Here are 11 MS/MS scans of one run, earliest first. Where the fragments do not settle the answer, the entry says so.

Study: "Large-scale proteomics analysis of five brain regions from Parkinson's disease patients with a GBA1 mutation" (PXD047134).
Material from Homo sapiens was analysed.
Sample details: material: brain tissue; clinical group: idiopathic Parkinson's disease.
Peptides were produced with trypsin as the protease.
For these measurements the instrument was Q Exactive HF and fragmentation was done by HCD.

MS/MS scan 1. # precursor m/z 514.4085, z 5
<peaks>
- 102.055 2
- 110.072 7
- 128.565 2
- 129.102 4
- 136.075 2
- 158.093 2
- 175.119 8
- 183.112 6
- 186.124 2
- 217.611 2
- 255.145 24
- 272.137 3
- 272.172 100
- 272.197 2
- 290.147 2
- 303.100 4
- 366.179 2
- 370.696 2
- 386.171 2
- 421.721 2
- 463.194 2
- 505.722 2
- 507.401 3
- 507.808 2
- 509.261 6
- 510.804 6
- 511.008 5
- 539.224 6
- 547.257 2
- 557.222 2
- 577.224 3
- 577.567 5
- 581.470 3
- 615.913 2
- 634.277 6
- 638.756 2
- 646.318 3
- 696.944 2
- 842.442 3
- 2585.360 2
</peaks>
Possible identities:
* QVDHENDDADREDEEHSQEDR: 0.90
Theoretical neutral mass: 2567.0029 Da
Protein: DmX-like protein 2 (DMXL2, Q8TDJ6)
Protein positions: 418-438
Protein's organism: Homo sapiens
Precursor neutral mass: 2567.006 Da
Identified fragments:
E immonium: 102.055
H immonium: 110.072
y1-NH3+: 158.093
y1+: 175.119
y2-H2O+: 272.137
y2+: 290.147
y6++: 386.171
b4-NH3+: 463.194
precursor-H2O^5: 510.804
precursor-NH3^5: 511.008
y13+++: 539.224
y4+: 547.257
y14+++: 577.567
y15+++: 615.913
y5+: 634.277
y17+++: 696.944

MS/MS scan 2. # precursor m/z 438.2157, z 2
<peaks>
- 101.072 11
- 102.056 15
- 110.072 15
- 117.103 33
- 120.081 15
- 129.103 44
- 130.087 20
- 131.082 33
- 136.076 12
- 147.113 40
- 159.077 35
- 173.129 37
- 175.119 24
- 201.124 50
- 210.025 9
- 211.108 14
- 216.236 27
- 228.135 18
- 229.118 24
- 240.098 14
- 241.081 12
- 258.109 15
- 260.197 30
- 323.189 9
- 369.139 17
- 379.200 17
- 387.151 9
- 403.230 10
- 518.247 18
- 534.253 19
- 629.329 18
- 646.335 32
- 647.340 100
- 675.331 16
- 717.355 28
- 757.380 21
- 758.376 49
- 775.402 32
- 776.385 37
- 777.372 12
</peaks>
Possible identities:
* SAAQDLDR: 0.70
Precursor neutral mass: 874.417 Da
Identified fragments:
Q immonium: 101.072
a2+: 131.082
b2+: 159.077
y1+: 175.119
y3+: 403.230
y6+: 717.355

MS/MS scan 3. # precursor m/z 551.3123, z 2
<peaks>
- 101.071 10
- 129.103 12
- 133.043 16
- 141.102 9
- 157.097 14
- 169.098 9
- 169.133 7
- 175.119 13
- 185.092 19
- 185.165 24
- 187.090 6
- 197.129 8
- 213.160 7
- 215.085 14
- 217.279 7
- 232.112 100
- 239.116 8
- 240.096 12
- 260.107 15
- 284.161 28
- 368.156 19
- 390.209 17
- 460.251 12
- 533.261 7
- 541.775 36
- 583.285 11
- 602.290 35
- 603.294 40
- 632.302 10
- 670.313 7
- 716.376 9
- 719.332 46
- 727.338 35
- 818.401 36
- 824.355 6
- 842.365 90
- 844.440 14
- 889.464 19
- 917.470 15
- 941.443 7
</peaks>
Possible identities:
* LVEDQEKLK: 0.60
Precursor neutral mass: 1100.610 Da
Identified fragments:
Q immonium: 101.071
y1-H2O+: 129.103
a2+: 185.165
b2+: 213.160
y7+: 889.464
Probably co-isolated: SPVVSGDTSPR (2+, m/z 551.28): y1+ 175.119, b2+ 185.092, b3+ 284.161, y4+ 460.251, y6+ 632.302, y7+ 719.332, y8+ 818.401, y9+ 917.470

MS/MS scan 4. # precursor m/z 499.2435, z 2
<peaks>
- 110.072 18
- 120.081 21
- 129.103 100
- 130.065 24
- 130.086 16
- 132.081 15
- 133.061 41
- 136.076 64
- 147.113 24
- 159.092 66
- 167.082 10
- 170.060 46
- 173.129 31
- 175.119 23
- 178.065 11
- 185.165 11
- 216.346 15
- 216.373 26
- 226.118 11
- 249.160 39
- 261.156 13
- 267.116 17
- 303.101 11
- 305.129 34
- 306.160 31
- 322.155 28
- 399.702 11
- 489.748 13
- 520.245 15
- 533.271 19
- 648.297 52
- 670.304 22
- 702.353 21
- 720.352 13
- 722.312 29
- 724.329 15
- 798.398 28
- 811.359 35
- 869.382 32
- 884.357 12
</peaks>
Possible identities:
* KFAETDMR: 0.90
Theoretical neutral mass: 996.4699 Da
Protein: SLIT and NTRK-like protein 5 (SLITRK5, O94991)
Protein positions: 597-604
Protein's organism: Homo sapiens
Precursor neutral mass: 996.472 Da
Identified fragments:
F immonium: 120.081
y1+: 175.119
y2+: 306.160
y6+: 722.312
y7+: 869.382

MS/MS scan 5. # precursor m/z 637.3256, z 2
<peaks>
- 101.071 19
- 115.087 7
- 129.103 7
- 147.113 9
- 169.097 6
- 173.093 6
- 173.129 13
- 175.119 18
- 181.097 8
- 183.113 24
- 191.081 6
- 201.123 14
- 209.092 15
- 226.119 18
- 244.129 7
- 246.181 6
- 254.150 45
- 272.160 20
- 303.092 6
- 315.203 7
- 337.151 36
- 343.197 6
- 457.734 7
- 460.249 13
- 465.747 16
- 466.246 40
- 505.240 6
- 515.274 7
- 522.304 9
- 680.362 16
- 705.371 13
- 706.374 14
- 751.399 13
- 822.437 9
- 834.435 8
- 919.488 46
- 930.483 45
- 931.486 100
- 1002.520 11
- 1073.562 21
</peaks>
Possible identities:
* EPQPAASEAFVK: 0.99
Theoretical neutral mass: 1272.6350 Da
Protein: PRKCA-binding protein (PICK1, Q9NRD5)
Protein positions: 198-209
Protein's organism: Homo sapiens
Precursor neutral mass: 1272.637 Da
Identified fragments:
Q immonium: 101.071
y1-H2O+: 129.103
y1+: 147.113
b2-H2O+: 209.092
y2+: 246.181
b3-H2O+: 337.151
y9++: 460.249
b5-H2O+: 505.240
y10-H2O++: 515.274
y6+: 680.362
y7+: 751.399
y8+: 822.437
y9+: 919.488
Probably co-isolated: VTAAPQSVC[Carbamidomethyl]ALR (2+, m/z 636.84): y1+ 175.119, b2+ 201.123, b3+ 272.160, b4+ 343.197, y6+ 705.371, y8+ 930.483

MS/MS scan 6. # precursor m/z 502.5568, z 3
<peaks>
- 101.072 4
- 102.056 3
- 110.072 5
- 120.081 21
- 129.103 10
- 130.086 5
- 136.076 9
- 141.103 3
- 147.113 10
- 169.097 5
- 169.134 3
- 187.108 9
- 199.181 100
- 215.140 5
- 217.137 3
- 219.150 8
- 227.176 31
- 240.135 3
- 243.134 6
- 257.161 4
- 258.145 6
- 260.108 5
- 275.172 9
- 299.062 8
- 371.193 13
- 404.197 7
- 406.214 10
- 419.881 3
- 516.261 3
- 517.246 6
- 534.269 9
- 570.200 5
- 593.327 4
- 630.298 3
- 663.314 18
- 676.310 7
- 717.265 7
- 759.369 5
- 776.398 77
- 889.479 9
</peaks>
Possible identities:
* HGMDEFISANPC[Carbamidomethyl]K: 0.90
Theoretical neutral mass: 1504.6439 Da
Protein: Calcium-dependent secretion activator 2 (CADPS2, Q86UW7)
Protein positions: 628-640
Protein's organism: Homo sapiens
Precursor neutral mass: 1504.649 Da
Identified fragments:
E immonium: 102.056
H immonium: 110.072
F immonium: 120.081
y1-H2O+: 129.103
y1-NH3+: 130.086
y1+: 147.113
y3+: 404.197
b5+: 570.200
y6+: 676.310
b6+: 717.265
Probably co-isolated: LILEQMQK (2+, m/z 501.79): b2+ 227.176, y2+ 275.172, y3+ 406.214, y4+ 534.269, y5+ 663.314, y6+ 776.398, y7+ 889.479

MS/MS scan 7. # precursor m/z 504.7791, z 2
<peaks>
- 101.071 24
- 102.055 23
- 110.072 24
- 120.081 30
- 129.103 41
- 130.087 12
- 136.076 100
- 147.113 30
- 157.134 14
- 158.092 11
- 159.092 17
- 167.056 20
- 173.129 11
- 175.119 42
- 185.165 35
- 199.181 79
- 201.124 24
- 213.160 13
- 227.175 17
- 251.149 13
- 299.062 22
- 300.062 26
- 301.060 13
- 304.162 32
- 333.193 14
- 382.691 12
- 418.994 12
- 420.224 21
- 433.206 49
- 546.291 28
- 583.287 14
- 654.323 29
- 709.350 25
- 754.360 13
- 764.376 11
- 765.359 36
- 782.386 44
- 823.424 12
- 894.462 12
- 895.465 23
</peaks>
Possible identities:
* LLQAYSWK: 0.99
Theoretical neutral mass: 1007.5440 Da
Protein: Muscarinic acetylcholine receptor M1 (CHRM1, P11229)
Protein positions: 268-275
Protein's organism: Homo sapiens
Precursor neutral mass: 1007.544 Da
Identified fragments:
Q immonium: 101.071
y1-H2O+: 129.103
y1-NH3+: 130.087
Y immonium: 136.076
y1+: 147.113
W immonium: 159.092
a2+: 199.181
b2+: 227.175
y2+: 333.193
y6-H2O++: 382.691
y3+: 420.224
y4+: 583.287
y5+: 654.323
y6-H2O+: 764.376
y6-NH3+: 765.359
y6+: 782.386
y7+: 895.465

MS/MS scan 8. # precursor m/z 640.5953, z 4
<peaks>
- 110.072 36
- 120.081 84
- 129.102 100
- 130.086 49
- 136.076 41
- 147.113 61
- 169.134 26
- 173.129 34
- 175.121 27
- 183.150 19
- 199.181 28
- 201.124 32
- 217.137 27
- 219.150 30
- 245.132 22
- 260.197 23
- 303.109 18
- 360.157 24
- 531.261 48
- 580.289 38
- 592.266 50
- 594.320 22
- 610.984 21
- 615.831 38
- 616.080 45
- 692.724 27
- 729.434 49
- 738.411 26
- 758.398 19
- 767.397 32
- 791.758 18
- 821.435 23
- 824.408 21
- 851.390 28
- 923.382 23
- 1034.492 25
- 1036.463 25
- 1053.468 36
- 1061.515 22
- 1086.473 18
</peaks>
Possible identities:
* VSC[Carbamidomethyl]HGLLDRDTLTKPHPC[Carbamidomethyl]VLLK: 0.90
Theoretical neutral mass: 2558.3461 Da
Protein: Copine-6 (CPNE6, O95741)
Protein positions: 26-47
Protein's organism: Homo sapiens
Precursor neutral mass: 2558.352 Da
Identified fragments:
H immonium: 110.072
y1-H2O+: 129.102
y1-NH3+: 130.086
y1+: 147.113
y2+: 260.197
b16+++: 610.984
y21++++: 615.831
y21++++ iso1: 616.080
y18+++: 692.724
y6+: 729.434
y19+++: 738.411
b7+: 767.397
y20+++: 791.758

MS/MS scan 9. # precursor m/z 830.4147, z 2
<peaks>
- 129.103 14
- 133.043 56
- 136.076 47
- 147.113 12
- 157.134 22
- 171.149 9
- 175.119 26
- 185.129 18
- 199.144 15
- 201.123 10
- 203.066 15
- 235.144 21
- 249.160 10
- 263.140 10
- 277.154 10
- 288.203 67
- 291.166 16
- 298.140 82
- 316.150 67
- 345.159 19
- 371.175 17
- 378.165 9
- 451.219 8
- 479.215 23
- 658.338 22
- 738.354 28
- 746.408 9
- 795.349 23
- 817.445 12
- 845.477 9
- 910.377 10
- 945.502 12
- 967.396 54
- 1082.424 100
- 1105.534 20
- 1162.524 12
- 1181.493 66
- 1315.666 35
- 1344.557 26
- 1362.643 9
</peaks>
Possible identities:
* AIC[Carbamidomethyl]PLC[Carbamidomethyl]QAELNVGSK: 0.99
Theoretical neutral mass: 1658.8120 Da
Protein: Protein bassoon (BSN, Q9UPA5)
Protein positions: 463-477
Protein's organism: Homo sapiens
Precursor neutral mass: 1658.815 Da
Identified fragments:
y1-H2O+: 129.103
C(cam) immonium: 133.043
y1+: 147.113
a2+: 157.134
b2+: 185.129
y3+: 291.166
b3+: 345.159
int IC[Carbamidomethyl]P: 371.175
y12++: 658.338
y13++: 738.354
y7+: 746.408
y8+: 817.445
y9+: 945.502
y10+: 1105.534
y12+: 1315.666
Probably co-isolated: DSLYVDGDC[Carbamidomethyl]TMDIR (2+, m/z 830.36): y1+ 175.119, b2+ 203.066, y2+ 288.203, b3+ 316.150, b4+ 479.215, y6+ 795.349, y7+ 910.377, y8+ 967.396, y9+ 1082.424, y10+ 1181.493, y11+ 1344.557

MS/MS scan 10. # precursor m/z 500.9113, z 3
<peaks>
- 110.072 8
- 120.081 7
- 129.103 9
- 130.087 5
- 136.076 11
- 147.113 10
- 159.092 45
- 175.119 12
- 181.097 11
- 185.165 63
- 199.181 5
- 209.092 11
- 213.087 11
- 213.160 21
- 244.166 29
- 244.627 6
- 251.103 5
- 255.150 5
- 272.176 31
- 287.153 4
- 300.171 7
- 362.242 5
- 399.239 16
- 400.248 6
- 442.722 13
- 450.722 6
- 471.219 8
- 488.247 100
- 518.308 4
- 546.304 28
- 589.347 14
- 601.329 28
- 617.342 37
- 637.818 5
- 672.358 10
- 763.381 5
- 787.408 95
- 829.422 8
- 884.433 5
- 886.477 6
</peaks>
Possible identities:
* EPSSSLHLEGWMK: 0.90
Theoretical neutral mass: 1499.7079 Da
Protein: Citron Rho-interacting kinase (CIT, O14578)
Protein positions: 1439-1451
Protein's organism: Homo sapiens
Precursor neutral mass: 1499.712 Da
Identified fragments:
H immonium: 110.072
y1-H2O+: 129.103
y1-NH3+: 130.087
y1+: 147.113
W immonium: 159.092
b2-H2O+: 209.092
y7++: 450.722
y11++: 637.818
y6+: 763.381
Probably co-isolated: FRLEAPDADELPK (3+, m/z 500.93): y2+ 244.166, b4+ 546.304, b5+ 617.342, y6+ 672.358, b7+ 829.422, y8+ 884.433

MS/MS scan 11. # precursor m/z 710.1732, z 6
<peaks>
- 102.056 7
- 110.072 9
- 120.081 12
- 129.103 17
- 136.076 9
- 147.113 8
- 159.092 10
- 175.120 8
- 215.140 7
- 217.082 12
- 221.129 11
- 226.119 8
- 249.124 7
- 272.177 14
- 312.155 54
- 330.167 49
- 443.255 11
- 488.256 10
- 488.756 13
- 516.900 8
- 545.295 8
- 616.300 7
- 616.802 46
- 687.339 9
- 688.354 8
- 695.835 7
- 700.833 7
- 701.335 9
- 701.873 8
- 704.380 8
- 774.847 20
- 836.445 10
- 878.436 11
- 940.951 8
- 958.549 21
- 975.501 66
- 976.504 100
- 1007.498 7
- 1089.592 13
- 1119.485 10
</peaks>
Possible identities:
* VNVHGIFSVSSASLVEVHKSEENEEPMETDQNAKEEEK: 0.60
Precursor neutral mass: 4254.996 Da
Identified fragments:
E immonium: 102.056
H immonium: 110.072
F immonium: 120.081
y1-H2O+: 129.103
y1+: 147.113
y13+++: 516.900
y13++: 774.847
b8-H2O+: 836.445